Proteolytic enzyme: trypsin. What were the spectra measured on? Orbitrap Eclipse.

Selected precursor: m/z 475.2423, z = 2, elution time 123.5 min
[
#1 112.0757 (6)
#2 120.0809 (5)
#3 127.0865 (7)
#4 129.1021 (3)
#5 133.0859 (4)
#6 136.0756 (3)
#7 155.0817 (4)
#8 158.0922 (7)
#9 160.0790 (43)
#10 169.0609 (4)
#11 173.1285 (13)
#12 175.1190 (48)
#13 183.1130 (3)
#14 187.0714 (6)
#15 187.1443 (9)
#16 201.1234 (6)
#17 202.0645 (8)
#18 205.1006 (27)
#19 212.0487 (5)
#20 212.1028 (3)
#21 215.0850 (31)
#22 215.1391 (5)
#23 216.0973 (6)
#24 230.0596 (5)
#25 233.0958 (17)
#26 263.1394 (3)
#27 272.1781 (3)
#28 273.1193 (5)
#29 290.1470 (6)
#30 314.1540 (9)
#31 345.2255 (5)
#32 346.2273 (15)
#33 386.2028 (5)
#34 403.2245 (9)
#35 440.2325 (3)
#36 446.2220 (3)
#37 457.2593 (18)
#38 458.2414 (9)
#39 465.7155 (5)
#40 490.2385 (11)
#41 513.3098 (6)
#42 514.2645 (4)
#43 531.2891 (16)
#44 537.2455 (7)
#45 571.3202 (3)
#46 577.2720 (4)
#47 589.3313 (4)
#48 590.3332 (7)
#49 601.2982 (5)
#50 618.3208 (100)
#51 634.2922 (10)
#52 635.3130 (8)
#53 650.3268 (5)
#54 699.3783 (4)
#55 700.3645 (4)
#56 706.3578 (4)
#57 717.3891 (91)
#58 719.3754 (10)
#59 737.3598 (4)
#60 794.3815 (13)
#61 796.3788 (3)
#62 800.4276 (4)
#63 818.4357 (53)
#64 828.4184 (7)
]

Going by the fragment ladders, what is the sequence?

Neutral precursor mass: 948.470 Da, from m/z 475.2423 at charge 2+.

y fragments, read from the C-terminus, starting with one water and one proton (19.018):
y1 175.1190: +156.1012 = R
y2 290.1470: +115.0280 = D
y4 531.2891: +241.1421 = possibly L/I + Q (order not shown)
y5 618.3208: +87.0317 = S
y6 717.3891: +99.0683 = V
y7 818.4357: +101.0466 = T
Beyond the last y ion, up to the whole peptide (MH+): 131.04 = M

Partial sequence: MTVS<gap 241.1421>DR.

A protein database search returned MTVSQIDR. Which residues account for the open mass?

QI accounts for the 241.1421 gap (calc. 241.143).
The peptide's calculated mass is 948.470 Da.

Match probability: 0.99
Peak annotations:
158.0922 → y1-17
173.1285 → int TV-28
175.1190 → y1
183.1130 → int TV-18
201.1234 → int TV
205.1006 → a2
215.0850 → b2-18
216.0973 → int SQ
233.0958 → b2
273.1193 → y2-17
290.1470 → y2
314.1540 → b3-18
386.2028 → y3-17
514.2645 → y4-17
531.2891 → y4
601.2982 → y5-17
618.3208 → y5
699.3783 → y6-18
700.3645 → y6-17
717.3891 → y6
800.4276 → y7-18
818.4357 → y7